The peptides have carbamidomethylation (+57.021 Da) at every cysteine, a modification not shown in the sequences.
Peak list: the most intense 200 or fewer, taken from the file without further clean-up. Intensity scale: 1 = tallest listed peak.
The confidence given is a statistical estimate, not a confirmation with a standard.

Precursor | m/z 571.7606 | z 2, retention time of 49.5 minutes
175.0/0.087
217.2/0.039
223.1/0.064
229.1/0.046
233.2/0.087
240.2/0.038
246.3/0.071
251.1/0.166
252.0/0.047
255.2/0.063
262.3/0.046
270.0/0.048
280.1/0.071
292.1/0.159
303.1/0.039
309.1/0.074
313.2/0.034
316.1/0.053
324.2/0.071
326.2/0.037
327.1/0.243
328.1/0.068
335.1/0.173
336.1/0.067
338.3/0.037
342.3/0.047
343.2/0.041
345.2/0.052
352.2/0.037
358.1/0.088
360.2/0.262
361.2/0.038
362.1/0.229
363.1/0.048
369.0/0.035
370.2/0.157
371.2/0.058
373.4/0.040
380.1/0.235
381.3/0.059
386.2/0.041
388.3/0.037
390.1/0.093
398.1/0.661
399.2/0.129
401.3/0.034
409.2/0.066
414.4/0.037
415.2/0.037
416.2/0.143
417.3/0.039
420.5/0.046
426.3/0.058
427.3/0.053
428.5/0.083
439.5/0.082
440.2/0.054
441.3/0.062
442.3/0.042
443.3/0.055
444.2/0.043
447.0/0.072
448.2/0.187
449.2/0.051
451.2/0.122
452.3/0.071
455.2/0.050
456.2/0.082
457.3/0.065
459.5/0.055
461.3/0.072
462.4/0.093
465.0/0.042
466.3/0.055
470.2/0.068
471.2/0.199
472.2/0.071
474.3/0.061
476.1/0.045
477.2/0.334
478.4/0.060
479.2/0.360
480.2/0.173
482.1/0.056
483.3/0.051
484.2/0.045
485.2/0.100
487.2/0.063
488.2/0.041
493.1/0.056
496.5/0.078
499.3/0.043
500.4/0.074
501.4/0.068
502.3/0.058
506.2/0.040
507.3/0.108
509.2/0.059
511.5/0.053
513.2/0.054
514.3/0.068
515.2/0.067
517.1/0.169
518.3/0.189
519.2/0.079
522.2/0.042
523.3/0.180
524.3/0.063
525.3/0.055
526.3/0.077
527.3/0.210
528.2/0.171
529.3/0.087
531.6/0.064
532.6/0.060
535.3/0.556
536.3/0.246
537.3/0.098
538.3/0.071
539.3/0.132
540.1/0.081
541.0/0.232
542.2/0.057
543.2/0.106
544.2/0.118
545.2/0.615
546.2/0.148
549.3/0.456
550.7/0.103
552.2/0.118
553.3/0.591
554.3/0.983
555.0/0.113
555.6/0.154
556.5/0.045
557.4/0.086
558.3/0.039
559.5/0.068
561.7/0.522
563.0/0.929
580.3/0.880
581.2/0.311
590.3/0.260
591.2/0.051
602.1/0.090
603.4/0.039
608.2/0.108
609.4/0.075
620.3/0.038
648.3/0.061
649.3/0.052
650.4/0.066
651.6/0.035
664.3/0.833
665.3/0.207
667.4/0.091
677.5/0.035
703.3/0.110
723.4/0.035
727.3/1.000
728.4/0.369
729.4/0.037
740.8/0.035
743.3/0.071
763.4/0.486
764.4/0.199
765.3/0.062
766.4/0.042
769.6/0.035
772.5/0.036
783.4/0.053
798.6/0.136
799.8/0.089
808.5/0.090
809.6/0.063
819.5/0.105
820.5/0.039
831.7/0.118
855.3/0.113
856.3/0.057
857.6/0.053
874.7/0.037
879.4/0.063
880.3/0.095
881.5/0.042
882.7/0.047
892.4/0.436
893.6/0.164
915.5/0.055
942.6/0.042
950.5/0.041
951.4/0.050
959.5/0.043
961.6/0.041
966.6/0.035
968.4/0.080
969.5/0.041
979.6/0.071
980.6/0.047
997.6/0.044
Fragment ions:
y1	175.0
a2	223.1
b2	251.1
y2	335.1
a3	352.2
b3-H2O	362.1
b3-H2O isotope	363.1
b3	380.1
y3	448.2
y3 isotope	449.2
b4	479.2
y4	535.3
y4 isotope	536.3
precursor-H2O++	563.0
b5-H2O	590.3
b5-H2O isotope	591.2
b5	608.2
y5	664.3
y5 isotope	665.3
y6	763.4
y6 isotope	764.4
b7	808.5
y7	892.4
y7 isotope	893.6
b8	968.4
b8 isotope	969.5
Possible sequences: {"YSEVESLCR": "99%"}
Modified residues: only the fixed ones | Molecular formula: C47H75N13O18S | Error: -0.6 ppm | Cleavages seen: 7 of 8 | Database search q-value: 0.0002 | Protein match: Peptidase, M14 family (MXAN_0964, Q1DDP8) | Measured neutral mass: 1141.507 Da

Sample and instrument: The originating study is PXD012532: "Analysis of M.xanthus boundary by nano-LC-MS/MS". The sample comes from Myxococcus xanthus DK 1622. Sample details: strain: DK1622; material: colony cells from interaction zone; medium: CTT agar (1.5%); pairing: wild type with wild type (non-boundary); genotype: wild type. Digestion enzyme: trypsin. Instrument: LTQ Orbitrap Velos (fragmentation by CID). The fragment scans are low resolution (about ±0.5 m/z).